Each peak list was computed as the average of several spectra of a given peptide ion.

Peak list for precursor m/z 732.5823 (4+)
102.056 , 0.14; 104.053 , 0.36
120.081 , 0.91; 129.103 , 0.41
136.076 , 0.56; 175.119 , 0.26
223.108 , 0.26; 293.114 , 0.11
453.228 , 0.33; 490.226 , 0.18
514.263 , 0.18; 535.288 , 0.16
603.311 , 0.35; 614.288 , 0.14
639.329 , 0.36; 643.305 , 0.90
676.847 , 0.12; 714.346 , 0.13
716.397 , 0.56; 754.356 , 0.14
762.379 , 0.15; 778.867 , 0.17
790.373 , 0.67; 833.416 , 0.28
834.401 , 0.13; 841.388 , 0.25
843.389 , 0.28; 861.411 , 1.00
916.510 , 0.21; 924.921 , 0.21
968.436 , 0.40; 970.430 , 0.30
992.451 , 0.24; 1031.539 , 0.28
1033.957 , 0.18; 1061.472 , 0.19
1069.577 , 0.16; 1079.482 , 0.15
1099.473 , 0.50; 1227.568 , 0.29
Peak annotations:
imm E	102.056
imm M	104.053
imm F	120.081
imm Y	136.076
y1+	175.119
internal YE	293.114
y3+	453.228
b4+	514.263
y10++	614.288
y5+	639.329
b5+	643.305
y12++	714.346
y6+	754.356
a6+	762.379
y13++	778.867
b6+	790.373
a7+	833.416
y7+	841.388
y14++	843.389
b7+	861.411
y15++	924.921
y16++	968.436
y8+	970.430
b8+	992.451
y17++	1033.957
b9-H2O+	1061.472
b9+	1079.482
y9+	1099.473
y10+	1227.568
ID: RDLEEFAMSYEESLKEESDSVFMR 99%
Mods: none
Molecular formula: C125H191N31O46S2
Source protein: Uncharacterized protein YbeL (ybeL, P0AAT9)
Residues: 57-80
Species: Escherichia coli

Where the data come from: The sample was prepared from Escherichia coli. The method of fragmentation was HCD.